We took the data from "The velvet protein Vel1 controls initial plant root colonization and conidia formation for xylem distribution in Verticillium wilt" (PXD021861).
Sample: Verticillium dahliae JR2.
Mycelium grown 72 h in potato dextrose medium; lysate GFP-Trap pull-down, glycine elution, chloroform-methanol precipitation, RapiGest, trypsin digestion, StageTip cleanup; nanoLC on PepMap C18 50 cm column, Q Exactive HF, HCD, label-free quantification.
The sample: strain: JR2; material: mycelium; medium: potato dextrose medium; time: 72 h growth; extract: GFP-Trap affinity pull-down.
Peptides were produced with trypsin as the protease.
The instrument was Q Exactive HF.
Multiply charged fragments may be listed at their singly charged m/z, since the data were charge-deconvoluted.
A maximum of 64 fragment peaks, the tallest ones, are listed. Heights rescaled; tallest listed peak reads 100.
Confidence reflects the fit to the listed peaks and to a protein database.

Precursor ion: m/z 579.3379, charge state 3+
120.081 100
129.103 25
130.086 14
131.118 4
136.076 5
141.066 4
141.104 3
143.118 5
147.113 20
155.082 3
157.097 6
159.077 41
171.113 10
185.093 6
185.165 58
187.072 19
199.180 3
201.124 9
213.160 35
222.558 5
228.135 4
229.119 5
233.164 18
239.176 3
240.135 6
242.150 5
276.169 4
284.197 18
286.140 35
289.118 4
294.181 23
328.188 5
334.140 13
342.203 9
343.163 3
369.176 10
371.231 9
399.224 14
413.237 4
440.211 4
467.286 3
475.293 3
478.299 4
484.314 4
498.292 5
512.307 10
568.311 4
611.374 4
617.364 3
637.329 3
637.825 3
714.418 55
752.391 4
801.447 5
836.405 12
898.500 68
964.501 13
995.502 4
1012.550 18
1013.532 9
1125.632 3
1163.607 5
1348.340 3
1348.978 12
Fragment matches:
  147.113 y1 +K
  475.293 y4 +EAK
  617.364 y6 +AA
  714.418 y7 +P
  801.447 y8 +S
  898.500 y9 +P
  1012.550 y10 +N
  1125.632 y11 +L
  213.160 b2 +VL
  284.197 b3 +A
  498.292 b5 +VD
  611.374 b6 +L
  129.103 y1-H2O
  130.086 y1-NH3
  185.165 a2
  240.135 int(PAA)
  286.140 int(AVD)
  328.188 int(VDL)
  342.203 int(DLL)
  343.163 int(AAEA)
  369.176 int(PAAE)
  399.224 int(LAVD)
  440.211 int(PAAEA)
  568.311 int(PAAEAK)
Shortlist:
1. VLAVDLLNPSPAAEAKK (prob. 99%)
Molecular formula: C78H134N20O24; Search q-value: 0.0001; Protein match: 40S ribosomal protein S27 (BJF96_g3731, A0A2J8CTE9); Protein positions: 2-18; Measured neutral mass: 1734.992 Da; Order not shown by the fragments: V1-L2, V4-D5, E14-K16